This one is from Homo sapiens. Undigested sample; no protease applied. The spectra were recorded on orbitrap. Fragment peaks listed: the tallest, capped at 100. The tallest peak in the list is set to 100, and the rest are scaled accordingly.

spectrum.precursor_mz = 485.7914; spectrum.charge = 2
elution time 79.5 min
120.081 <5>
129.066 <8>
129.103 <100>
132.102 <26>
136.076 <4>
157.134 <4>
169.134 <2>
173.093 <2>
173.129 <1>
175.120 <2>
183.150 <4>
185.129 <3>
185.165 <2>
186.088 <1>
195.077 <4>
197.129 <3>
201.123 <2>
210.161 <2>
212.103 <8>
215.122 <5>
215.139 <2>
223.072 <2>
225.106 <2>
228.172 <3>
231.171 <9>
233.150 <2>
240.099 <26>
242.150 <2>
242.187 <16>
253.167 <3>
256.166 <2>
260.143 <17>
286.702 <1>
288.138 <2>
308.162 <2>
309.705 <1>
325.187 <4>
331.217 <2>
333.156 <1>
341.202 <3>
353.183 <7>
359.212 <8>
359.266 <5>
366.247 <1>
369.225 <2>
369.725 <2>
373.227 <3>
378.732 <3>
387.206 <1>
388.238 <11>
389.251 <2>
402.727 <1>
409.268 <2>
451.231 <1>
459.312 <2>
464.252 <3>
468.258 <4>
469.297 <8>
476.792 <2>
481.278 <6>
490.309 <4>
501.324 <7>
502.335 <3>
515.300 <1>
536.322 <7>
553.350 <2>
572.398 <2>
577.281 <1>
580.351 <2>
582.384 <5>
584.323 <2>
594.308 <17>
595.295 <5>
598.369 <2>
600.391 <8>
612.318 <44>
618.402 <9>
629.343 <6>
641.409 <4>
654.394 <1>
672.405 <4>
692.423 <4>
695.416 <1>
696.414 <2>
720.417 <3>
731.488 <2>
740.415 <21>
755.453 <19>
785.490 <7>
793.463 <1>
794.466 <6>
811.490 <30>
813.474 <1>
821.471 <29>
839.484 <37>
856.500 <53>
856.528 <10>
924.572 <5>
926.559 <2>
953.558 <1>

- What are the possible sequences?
  [Gln->pyro-Glu]-QQLKMKVI - almost certain, 99%

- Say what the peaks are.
  132.102 y1; 212.103 a2; 223.072 b2-NH3; 231.171 y2; 240.099 b2; 309.705 y5++; 325.187 a3; 353.183 b3; 359.212 internal MKV; 359.266 y3; 366.247 y6++; 373.227 internal LKM; 388.238 internal KMK; 464.252 b4-NH3; 476.792 parent-H2O++; 481.278 b4; 490.309 y4; 501.324 internal LKMK; 584.323 a5; 594.308 b5-H2O; 595.295 b5-NH3; 612.318 b5; 618.402 y5; 731.488 y6; 740.415 b6; 811.490 a7; 821.471 b7-H2O; 839.484 b7

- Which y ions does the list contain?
  y1, y2, y3, y4, y5 and y6.

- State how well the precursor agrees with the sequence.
  The error is +0.1 ppm, given a calculated m/z of 485.7913.

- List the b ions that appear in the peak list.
  b2, b3, b4, b5, b6 and b7.